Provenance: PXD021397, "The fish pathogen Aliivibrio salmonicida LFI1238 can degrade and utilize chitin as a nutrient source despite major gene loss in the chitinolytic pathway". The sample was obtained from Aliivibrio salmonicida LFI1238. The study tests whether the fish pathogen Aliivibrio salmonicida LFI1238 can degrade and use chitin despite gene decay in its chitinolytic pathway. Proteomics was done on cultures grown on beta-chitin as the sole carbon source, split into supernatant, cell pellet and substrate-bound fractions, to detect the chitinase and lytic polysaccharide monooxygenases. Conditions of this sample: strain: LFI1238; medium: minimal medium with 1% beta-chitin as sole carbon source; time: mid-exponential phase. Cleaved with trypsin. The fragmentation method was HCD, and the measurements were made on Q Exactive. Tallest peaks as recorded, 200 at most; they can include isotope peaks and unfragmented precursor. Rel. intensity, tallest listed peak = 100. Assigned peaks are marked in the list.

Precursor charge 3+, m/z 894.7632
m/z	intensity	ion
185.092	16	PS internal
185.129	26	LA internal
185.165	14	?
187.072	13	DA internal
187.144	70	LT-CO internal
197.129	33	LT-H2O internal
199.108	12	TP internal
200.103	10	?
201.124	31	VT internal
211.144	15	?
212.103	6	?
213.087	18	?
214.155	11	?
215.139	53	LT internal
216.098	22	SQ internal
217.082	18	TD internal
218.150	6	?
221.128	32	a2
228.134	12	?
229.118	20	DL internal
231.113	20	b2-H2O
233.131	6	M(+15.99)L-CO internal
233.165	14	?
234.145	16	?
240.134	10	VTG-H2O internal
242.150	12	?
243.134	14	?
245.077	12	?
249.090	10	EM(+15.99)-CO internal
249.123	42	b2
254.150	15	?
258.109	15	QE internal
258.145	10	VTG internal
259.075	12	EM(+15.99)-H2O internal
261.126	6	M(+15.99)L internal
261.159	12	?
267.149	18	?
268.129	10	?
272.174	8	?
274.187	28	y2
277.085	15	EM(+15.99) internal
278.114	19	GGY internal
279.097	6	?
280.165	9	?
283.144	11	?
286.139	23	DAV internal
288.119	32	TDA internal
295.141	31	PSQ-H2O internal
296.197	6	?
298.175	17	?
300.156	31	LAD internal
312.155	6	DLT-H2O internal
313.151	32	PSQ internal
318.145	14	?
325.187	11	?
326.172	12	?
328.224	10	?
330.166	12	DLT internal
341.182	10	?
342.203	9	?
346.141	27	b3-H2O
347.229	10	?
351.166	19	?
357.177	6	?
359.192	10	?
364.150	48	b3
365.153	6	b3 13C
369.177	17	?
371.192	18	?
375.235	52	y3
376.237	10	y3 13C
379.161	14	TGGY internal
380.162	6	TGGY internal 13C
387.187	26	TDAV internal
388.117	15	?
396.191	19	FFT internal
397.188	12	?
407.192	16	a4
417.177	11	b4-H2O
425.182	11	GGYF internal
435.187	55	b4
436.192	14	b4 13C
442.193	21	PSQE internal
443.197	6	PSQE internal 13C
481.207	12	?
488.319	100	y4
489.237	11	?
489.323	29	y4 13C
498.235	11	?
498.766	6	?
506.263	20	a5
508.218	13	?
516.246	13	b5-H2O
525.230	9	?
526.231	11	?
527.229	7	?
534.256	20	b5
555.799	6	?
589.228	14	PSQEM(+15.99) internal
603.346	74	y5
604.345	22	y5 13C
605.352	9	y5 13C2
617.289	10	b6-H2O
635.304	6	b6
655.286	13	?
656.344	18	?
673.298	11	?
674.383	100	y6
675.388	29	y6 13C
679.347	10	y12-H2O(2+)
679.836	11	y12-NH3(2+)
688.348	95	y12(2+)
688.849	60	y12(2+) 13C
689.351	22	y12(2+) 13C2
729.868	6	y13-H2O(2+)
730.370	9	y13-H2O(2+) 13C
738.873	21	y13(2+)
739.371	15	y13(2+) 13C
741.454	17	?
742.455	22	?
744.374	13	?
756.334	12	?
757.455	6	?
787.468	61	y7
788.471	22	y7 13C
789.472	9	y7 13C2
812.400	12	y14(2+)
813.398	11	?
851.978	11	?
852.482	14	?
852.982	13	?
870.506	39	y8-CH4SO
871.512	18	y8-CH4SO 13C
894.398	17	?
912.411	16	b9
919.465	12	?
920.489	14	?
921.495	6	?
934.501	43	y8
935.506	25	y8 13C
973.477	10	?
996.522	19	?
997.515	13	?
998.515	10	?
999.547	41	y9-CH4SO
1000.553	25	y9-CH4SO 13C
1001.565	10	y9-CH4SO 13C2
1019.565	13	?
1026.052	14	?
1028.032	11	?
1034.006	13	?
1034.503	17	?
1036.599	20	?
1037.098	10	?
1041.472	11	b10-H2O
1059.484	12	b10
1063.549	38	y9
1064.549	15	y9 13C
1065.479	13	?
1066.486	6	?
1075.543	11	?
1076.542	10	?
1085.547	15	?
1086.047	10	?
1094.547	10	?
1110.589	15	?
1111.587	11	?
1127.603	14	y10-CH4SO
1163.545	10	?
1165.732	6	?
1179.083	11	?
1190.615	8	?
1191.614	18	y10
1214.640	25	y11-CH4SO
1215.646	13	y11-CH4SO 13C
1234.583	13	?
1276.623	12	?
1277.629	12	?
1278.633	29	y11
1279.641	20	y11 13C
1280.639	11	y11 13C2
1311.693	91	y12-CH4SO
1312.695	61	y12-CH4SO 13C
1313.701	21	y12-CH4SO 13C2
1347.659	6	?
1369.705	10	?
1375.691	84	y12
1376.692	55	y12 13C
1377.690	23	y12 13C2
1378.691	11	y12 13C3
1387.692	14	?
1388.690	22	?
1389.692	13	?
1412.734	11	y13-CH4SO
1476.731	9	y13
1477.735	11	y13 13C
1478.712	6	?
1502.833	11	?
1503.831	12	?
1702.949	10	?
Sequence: FTDAVTGGYFFTPSQEM(+15.99)LADLTVR (prob. 99%)
PTMs: oxidation on M17 | Molecular formula: C121H180N28O39S | Mass error: -0.2 ppm | Intensity explained: 69% | Cleavages seen: 19 of 23 | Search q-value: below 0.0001 | Source protein: Dyp-type peroxidase (VSAL_I2360, B6EJR3) | Location: 278-301 | Observed mass: 2681.268 Da | Stretches of unproven order: F1-T2, G7-Y9, V23-R24